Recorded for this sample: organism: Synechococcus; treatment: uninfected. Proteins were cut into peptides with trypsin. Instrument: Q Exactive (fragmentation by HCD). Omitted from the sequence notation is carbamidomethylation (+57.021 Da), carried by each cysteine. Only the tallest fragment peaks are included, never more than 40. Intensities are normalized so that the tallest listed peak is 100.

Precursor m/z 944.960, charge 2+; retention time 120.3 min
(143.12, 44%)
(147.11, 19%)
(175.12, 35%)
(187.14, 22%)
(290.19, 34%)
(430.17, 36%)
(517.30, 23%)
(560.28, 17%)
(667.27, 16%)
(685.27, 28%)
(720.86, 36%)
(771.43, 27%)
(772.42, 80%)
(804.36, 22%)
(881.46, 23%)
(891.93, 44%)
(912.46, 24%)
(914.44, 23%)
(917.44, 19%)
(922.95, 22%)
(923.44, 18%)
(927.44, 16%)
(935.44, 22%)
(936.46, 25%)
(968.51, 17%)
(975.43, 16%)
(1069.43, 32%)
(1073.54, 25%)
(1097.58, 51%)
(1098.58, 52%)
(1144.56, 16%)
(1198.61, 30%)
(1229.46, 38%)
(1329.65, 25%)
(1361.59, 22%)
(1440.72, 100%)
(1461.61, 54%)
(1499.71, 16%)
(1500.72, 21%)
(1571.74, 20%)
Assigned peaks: {"y1": 175.12, "b5-H2O": 430.17, "y13(2+)": 720.86, "y6": 804.36, "precursor-CH4SO(2+)": 912.46, "y7": 917.44, "precursor-H2O(2+)": 935.44, "y9": 1073.54, "y10": 1144.56, "y11-NH3": 1198.61, "y13": 1440.72}
Putative IDs:
  AGM(ox)TAPQAAGVIHTDFER isolated at M+1, more likely than not, 80%
  anything else, less likely, 20%